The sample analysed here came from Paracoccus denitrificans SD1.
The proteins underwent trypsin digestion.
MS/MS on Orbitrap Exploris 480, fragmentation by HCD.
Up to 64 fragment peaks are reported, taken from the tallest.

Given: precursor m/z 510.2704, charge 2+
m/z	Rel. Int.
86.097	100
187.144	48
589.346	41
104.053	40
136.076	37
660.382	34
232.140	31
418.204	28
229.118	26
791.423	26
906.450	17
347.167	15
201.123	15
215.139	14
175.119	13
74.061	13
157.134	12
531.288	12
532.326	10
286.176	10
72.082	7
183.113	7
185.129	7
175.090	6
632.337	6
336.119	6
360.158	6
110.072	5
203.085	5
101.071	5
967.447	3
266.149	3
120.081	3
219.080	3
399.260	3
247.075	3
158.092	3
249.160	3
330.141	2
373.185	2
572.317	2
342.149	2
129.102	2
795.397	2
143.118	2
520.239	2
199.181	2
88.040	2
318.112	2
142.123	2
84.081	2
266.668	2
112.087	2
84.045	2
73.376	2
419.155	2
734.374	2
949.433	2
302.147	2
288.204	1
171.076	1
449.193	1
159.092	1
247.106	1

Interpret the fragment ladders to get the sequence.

The precursor at m/z 510.2704 with charge 2+ has a neutral mass of 1018.526 Da.

y fragments, read from the C-terminus, starting with one water and one proton (19.018):
y1 175.119: +156.101 = R
y2 288.204: +113.085 = L/I
y4 532.326: +244.122 = a gap that may be F + P, or L/I + M (this step gives no order)
y5 589.346: +57.020 = G
y6 660.382: +71.036 = A
y7 791.423: +131.041 = M
y8 906.450: +115.027 = D
From the last y ion to the intact peptide (MH+): 113.08 = L/I

Starting from a proton (1.007), the b series reads from the N-terminus:
b2 229.118: +228.111 = a gap that may be D + L/I, or E + V, or M + P (this step gives no order)
b3 360.158: +131.040 = M

These steps get as far as LDMAG{244.122}LR, leaving the gaps open. Any L could be I.

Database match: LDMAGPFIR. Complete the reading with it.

244.122 Da is PF, whose residues add up to 244.121.
Total: 1018.527 Da calculated, 1018.526 Da from the precursor.

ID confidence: 99%
Peak identities: immonium L/I (86.097) | immonium D (88.040) | immonium M (104.053) | immonium R-NH3 (112.087) | immonium F (120.081) | y1-NH3 (158.092) | int. MA-CO (175.090) | y1 (175.119) | a2 (201.123) | int. MA (203.085) | int. DM-CO (219.080) | b2 (229.118) | int. DM (247.075) | y4++ (266.668) | y2 (288.204) | int. GPF (302.147) | int. DMA (318.112) | b3-H2O (342.149) | b3 (360.158) | int. AGPF (373.185) | y4 (532.326) | y5-NH3 (572.317) | y5 (589.346) | y6 (660.382) | y7 (791.423) | y8 (906.450)
Probably co-isolated: TIALYGDYTLADGR (3+, m/z 510.26): b2 (215.139) | y2 (232.140) | b3 (286.176) | y3 (347.167) | b4 (399.260) | y4 (418.204) | y5 (531.288) | y6 (632.337) | b7 (734.374) | y7 (795.397) | y9 (967.447)